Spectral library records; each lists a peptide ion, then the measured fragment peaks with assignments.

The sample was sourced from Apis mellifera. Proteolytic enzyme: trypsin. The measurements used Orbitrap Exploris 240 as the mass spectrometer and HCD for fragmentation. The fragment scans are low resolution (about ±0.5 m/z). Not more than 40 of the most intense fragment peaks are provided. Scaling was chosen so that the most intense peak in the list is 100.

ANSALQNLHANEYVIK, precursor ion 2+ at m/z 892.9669
136.14	53	immonium Y
147.23	100	y1
169.17	22	b2-NH3
185.15	22	?
186.12	71	b2
242.20	29	y2-H2O
243.24	19	?
255.16	72	b3-H2O
260.27	95	y2
273.19	72	b3
299.18	24	?
308.23	33	?
326.18	75	b4-H2O
327.16	34	?
344.23	41	b4
356.24	18	?
359.31	27	y3
407.21	23	?
412.30	20	?
429.26	17	a5
452.30	30	?
457.34	21	b5
478.22	18	?
522.43	29	y4
615.28	19	?
679.34	20	?
714.39	32	?
765.45	21	y6
827.49	25	?
836.54	42	y7
920.59	19	?
949.57	20	b9
973.62	47	y8
974.60	24	y8 iso1
1086.71	19	y9
1200.73	22	y10
1263.71	29	b12
1311.80	18	y11-NH3
1426.83	20	b13
1427.77	18	b13 iso1
Conf.: 99%

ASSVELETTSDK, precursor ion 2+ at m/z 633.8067
129.20	62	y1-H2O
130.16	37	?
131.20	34	?
136.20	85	?
141.19	32	b2-H2O
147.24	58	y1
159.20	100	b2
175.25	58	?
185.23	31	?
187.20	74	?
197.28	39	?
210.17	42	?
215.23	67	?
225.19	36	?
226.19	31	?
228.18	91	b3-H2O
229.18	31	?
243.21	42	?
244.22	49	?
249.22	33	?
251.17	92	?
261.22	29	?
262.21	31	y2
279.24	43	?
284.23	34	?
316.21	29	?
349.20	53	y3
373.23	29	?
403.25	49	?
450.29	44	y4
518.34	37	?
551.28	59	y5
616.36	46	?
680.38	50	y6
682.44	42	?
793.53	73	y7
794.47	30	y7 iso1
904.51	35	?
922.55	96	y8
923.56	41	y8 iso1
Conf.: 99%

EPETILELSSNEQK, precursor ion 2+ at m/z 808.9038
130.15	24	y1-NH3
136.20	65	?
147.16	20	y1
159.17	19	?
181.14	25	?
185.19	47	?
187.22	27	?
195.16	20	?
199.24	29	a2
203.16	19	?
209.18	44	b2-H2O
213.16	48	?
227.18	35	b2
231.22	33	?
244.23	26	?
258.22	31	y2-NH3
284.23	47	?
302.25	26	?
338.25	35	b3-H2O
386.25	23	y3-H2O
399.23	19	?
404.32	21	y3
418.27	19	?
419.24	21	?
421.25	100	?
439.24	55	b4-H2O
518.34	19	y4
534.34	41	?
552.33	19	b5-H2O
605.30	26	y5
692.46	37	y6
774.39	22	?
805.36	32	y7
934.55	34	y8
984.57	36	?
985.59	25	?
1047.60	59	y9
1048.57	22	y9 iso1
1152.63	49	?
1153.57	24	?
Conf.: 99%

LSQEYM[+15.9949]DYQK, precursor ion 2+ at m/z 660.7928
129.19	57	y1-H2O
130.18	51	?
136.17	100	immonium Y
147.18	82	y1
155.18	30	?
173.21	82	a2
181.15	34	?
183.19	27	b2-H2O
199.12	23	?
201.20	57	b2
203.21	30	?
213.25	37	?
216.16	76	?
230.14	40	?
240.19	30	?
241.17	29	?
257.24	32	y2-H2O
258.18	77	?
263.20	30	?
275.19	44	y2
292.23	27	?
311.26	32	b3-H2O
345.16	22	?
404.26	27	?
422.24	24	?
426.20	45	?
438.28	76	y3
439.19	22	y3 iso1
537.22	31	?
553.37	73	y4
554.32	32	y4 iso1
636.37	29	?
700.35	47	y5
799.49	51	?
800.41	33	?
863.47	58	y6
864.39	34	y6 iso1
928.53	42	?
992.52	49	y7
993.50	28	y7 iso1
Conf.: 99%

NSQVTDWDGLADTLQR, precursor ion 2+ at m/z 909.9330
159.17	16	immonium W
169.21	15	?
175.23	28	y1
180.18	52	?
183.18	16	?
201.14	17	?
202.20	17	b2
204.15	22	?
216.17	22	?
217.21	17	?
228.19	17	?
246.21	18	?
261.21	20	?
303.25	17	y2
312.18	46	b3-H2O
313.22	30	?
330.25	86	b3
331.14	15	?
334.16	17	?
367.30	17	?
376.20	28	?
416.32	14	y3
429.31	17	b4
447.19	22	?
496.24	16	?
517.41	68	y4
518.38	21	y4 iso1
611.33	16	?
632.38	17	y5
703.45	23	y6
873.55	100	y8
874.61	37	y8 iso1
988.60	35	y9
989.49	16	y9 iso1
1174.70	40	y10
1175.64	30	y10 iso1
1289.76	16	y11
1290.71	17	?
1390.79	50	y12
1391.74	40	y12 iso1
Conf.: 99%